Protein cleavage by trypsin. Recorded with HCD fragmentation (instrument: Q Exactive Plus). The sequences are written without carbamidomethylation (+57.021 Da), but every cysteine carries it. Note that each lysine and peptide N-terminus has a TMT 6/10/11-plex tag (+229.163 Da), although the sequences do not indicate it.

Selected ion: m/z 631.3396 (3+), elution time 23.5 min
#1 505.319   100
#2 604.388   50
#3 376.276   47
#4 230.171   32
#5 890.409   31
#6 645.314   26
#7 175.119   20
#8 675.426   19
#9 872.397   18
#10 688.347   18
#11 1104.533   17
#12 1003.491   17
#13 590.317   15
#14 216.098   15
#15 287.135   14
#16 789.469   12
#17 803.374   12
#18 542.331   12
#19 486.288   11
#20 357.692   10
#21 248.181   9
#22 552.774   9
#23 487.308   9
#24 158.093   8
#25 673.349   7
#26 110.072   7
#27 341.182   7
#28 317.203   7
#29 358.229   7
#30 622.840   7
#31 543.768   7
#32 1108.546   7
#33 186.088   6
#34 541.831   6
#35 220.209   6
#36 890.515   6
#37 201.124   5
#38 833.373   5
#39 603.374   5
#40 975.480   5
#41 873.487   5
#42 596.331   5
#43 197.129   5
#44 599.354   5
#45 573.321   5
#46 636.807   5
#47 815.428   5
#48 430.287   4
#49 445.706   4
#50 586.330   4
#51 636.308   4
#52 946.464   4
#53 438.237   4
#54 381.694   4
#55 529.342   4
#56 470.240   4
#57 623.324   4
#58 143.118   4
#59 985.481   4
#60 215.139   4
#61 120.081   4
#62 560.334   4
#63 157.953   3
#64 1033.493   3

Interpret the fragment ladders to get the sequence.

Precursor: m/z 631.3396; charge: 3+; neutral mass: 1890.997 Da.

y series, read from the C-terminus, beginning at water plus a proton (19.018):
y1 376.276: +357.258 = K(+229.16)
y2 505.319: +129.043 = E
y3 604.388: +99.069 = V
y4 675.426: +71.038 = A
y5 789.469: +114.043 = N
y6 890.515: +101.046 = T
MH+ minus the last y ion: 1001.49 = a gap, not read here

b ladder, starting at 1.007 for a proton, read from the N-terminus:
b1 358.229: +357.222 = Q with the terminal +229.16
b2 486.288: +128.059 = Q
b3 573.321: +87.033 = S
b4 688.347: +115.026 = D

Between the cleavages of b 688.347 and y 890.515, by the precursor mass: 314.15 = a gap that could be Q + W

That gives QQSD<gap 314.15>TNAVEK; these steps do not settle the rest.

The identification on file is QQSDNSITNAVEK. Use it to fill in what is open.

314.15 = NSI (calculated 314.159)
Whole peptide: calculated 1891.005 Da, measured 1890.997.

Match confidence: 0.90
What each peak is: internal-NA-CO = 158.093, internal-NA = 186.088, internal-IT-H2O = 197.129, internal-SI = 201.124, internal-IT = 215.139, internal-QS = 216.098, tag ion = 230.171, internal-TNA = 287.135, b_1 = 358.229, y_1 = 376.276, b_2 = 486.288, y_2-H2O = 487.308, y_2 = 505.319, b_3 = 573.321, y_3 = 604.388, y_4 = 675.426, b_4 = 688.347, y_5 = 789.469, b_6-NH3 = 872.397, y_6-NH3 = 873.487, y_6 = 890.515, b_7-NH3 = 985.481